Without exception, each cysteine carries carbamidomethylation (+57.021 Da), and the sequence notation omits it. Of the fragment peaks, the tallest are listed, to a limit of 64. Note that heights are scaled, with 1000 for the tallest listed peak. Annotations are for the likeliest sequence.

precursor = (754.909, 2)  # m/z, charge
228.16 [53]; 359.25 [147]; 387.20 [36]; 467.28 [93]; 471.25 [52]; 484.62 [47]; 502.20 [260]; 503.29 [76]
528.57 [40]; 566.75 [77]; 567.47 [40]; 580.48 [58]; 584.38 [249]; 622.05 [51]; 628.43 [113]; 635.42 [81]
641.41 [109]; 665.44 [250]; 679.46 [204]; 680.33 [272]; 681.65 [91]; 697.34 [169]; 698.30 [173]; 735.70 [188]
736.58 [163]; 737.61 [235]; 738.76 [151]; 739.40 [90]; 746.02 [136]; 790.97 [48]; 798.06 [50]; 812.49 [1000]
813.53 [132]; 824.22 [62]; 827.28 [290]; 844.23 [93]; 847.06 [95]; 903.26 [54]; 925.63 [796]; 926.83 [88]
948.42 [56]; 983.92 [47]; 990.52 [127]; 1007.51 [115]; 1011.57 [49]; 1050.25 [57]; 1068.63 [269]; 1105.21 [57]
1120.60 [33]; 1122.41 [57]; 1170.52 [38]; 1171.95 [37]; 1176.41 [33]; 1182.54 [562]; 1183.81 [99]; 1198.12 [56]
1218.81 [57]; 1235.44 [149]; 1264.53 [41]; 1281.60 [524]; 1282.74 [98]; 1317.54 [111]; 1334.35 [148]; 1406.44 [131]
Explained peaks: 228.16 is b_2; 387.20 is y_3; 502.20 is y_4; 503.29 is y_4 13C; 584.38 is b_5; 641.41 is y_10^2; 665.44 is y_5; 679.46 is b_6-H2O; 680.33 is b_6-NH3; 697.34 is b_6; 698.30 is y_11^2; 746.02 is p-H2O^2; 812.49 is y_6; 813.53 is y_6 13C; 827.28 is b_7-NH3; 844.23 is b_7; 925.63 is y_7; 926.83 is y_7 13C; 990.52 is b_8-NH3; 1007.51 is b_8; 1068.63 is y_8; 1122.41 is b_9; 1182.54 is y_9; 1235.44 is b_10; 1264.53 is y_10-NH3; 1281.60 is y_10; 1282.74 is y_10 13C; 1317.54 is b_11-NH3
Likeliest peptide: INVNE[Methyl]IFYDLVR - strong, 90%
Modified residues: methylation on E5; Molecular formula: C70H109N17O20; Calculated monoisotopic mass: 1507.8035 Da; Matched intensity: 69%; Observed mass: 1507.803 Da; Residues whose order the peaks leave open: V11-R12

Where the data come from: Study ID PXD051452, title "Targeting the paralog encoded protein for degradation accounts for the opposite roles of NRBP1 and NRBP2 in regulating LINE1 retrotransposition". The material is from Homo sapiens. The sample: strain: MCF-7; material: cells; extract: immunoprecipitate, in-gel trypsin digest. Cleavage enzyme: trypsin. Fragment m/z values are accurate only to about 0.5.